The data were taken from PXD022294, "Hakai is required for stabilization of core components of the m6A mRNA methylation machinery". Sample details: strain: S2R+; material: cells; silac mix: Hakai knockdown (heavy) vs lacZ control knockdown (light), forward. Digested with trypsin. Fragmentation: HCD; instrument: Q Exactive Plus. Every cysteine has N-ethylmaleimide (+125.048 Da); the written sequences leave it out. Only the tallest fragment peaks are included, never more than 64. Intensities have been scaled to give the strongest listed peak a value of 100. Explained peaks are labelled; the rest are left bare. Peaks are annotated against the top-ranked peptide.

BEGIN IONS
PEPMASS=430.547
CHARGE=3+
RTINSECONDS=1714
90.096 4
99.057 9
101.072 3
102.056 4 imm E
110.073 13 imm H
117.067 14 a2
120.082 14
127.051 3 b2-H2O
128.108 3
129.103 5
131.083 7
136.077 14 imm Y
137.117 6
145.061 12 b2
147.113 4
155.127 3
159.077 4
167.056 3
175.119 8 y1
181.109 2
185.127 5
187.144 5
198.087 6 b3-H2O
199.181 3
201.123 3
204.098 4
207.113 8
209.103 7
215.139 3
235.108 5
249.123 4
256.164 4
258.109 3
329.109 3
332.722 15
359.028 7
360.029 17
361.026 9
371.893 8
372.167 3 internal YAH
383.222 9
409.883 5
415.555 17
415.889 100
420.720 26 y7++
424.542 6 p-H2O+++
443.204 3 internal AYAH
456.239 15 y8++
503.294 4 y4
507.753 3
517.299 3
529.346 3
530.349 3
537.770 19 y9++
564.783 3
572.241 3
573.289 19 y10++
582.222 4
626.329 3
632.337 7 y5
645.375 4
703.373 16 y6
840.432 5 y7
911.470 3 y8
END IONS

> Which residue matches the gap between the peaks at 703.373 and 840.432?
The spacing comes out at 137.059. That corresponds to histidine (H), residue mass 137.059.

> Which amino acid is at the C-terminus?
That is arginine (R).

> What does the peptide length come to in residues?
A total of 12 residues.

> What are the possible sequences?
GSAYAHAENTLR
P(correct): 99%